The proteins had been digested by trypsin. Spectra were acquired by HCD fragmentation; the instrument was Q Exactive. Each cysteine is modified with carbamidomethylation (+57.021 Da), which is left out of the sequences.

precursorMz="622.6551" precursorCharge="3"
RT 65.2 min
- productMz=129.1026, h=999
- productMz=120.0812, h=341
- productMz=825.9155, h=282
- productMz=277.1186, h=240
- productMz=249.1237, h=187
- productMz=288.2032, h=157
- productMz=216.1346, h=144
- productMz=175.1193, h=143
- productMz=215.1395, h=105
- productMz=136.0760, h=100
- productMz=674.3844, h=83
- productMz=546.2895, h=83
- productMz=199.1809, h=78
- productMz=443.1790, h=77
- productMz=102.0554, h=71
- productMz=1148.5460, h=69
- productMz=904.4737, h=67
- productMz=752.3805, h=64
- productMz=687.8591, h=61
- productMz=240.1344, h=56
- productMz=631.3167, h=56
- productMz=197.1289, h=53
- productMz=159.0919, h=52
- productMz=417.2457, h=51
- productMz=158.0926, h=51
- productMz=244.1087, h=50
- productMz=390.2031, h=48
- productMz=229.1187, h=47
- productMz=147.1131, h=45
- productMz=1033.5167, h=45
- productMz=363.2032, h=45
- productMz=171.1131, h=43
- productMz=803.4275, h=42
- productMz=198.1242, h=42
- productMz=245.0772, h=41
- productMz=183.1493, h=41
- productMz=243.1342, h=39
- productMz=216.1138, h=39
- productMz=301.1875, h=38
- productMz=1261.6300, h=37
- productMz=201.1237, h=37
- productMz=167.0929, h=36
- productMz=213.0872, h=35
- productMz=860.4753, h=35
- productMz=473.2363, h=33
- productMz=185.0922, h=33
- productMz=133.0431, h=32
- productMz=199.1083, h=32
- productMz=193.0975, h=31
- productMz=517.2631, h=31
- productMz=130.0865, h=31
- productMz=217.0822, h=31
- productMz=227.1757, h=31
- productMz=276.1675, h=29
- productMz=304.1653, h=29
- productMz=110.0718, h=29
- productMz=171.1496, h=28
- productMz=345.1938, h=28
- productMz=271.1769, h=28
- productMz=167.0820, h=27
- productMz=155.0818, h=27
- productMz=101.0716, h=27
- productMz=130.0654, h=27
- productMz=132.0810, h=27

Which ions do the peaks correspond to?
y1	175.1193
y2	288.2032
y3	417.2457
y4	546.2895
y5	674.3844
y6	803.4275
y7	904.4737
y8	1033.5167
y8^2	517.2631
y9	1148.5460
y10	1261.6300
y10^2	631.3167
y11^2	687.8591
y12^2	752.3805
y13^2	825.9155
b2	216.1346
b3	363.2032
y1-NH3	158.0926
y2-NH3	271.1769
b2-H2O	198.1242
b2-NH3	199.1083
b3-H2O	345.1938
b8-NH3^2	473.2363
int. FEL	390.2031
imm E	102.0554
imm F	120.0812

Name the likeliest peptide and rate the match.
SKFELLDETEKEELR (99%)

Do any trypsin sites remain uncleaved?
2, C-terminal to K2 and K11.